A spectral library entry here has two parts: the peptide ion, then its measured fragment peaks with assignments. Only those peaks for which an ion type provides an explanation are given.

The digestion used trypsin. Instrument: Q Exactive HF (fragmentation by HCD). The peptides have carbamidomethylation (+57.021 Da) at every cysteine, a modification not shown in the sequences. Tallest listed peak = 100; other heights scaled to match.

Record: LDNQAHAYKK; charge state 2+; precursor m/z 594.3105
101.071	7	immonium Q
101.107	5	immonium K
110.071	28	immonium H
129.102	100	y1-H2O
130.086	45	y1-NH3
136.075	10	immonium Y
147.112	58	y1
201.122	22	a2
209.103	22	int(AH)
229.116	21	b2
230.076	4	int(DN)
243.108	15	int(NQ)
257.195	5	y2-H2O
275.206	17	y2
280.139	12	int(AHA)
292.164	11	int(YK)
314.145	5	int(NQA)
325.149	5	b3-H2O
343.159	10	b3
358.134	4	int(DNQ)
372.164	8	int(HAY)
414.721	5	y7-NH3 2+
429.170	5	int(DNQA)
438.269	14	y3
443.200	8	int(AHAY)
451.202	5	int(NQAH)
471.742	6	y8-NH3 2+
480.255	22	y8 2+
500.261	6	int(HAYK)
509.306	17	y4
537.767	16	y9 2+
542.254	8	b5
646.364	21	y5
679.311	11	b6
717.399	23	y6
733.326	4	b7-NH3
750.349	14	b7
828.437	4	y7-NH3
845.458	5	y7
913.407	8	b8
959.499	10	y8
1074.527	11	y9
Assignment confidence: 0.99

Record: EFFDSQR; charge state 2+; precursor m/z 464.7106
101.071	2	immonium Q
102.055	3	a1
112.087	2	immonium R-NH3
120.080	100	immonium F
157.108	1	y1-H2O
158.092	3	y1-NH3
175.118	19	y1
216.097	3	int(SQ)
235.107	3	int(FD-CO)
249.122	21	a2
259.107	3	b2-H2O
263.101	4	int(FD)
277.117	2	b2
286.149	3	y2-NH3
303.177	3	y2
372.196	1	y3-H2O
373.181	3	y3-NH3
390.208	30	y3
487.224	4	y4-H2O
488.209	2	y4-NH3
505.234	25	y4
634.290	1	y5-H2O
652.303	20	y5
Assignment confidence: 0.95

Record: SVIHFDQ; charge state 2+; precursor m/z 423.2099
101.071	3	immonium Q
110.071	26	immonium H
120.080	8	immonium F
130.049	15	y1-NH3
147.076	12	y1
159.112	100	a2
187.107	11	b2
223.154	6	int(IH-CO)
235.105	2	int(FD-CO)
245.075	2	y2-NH3
251.149	36	int(IH)
257.138	4	int(HF-CO)
262.102	3	y2
263.101	2	int(FD)
285.133	9	int(HF)
350.217	2	int(VIH)
392.142	1	y3-NH3
398.216	11	int(IHF)
400.159	8	int(HFD)
409.169	2	y3
409.253	2	a4
437.249	3	b4
513.243	8	int(IHFD)
528.219	1	y4-H2O
529.200	2	y4-NH3
546.228	5	y4
642.287	1	y5-NH3
659.311	4	y5
699.344	1	b6
Assignment confidence: 0.99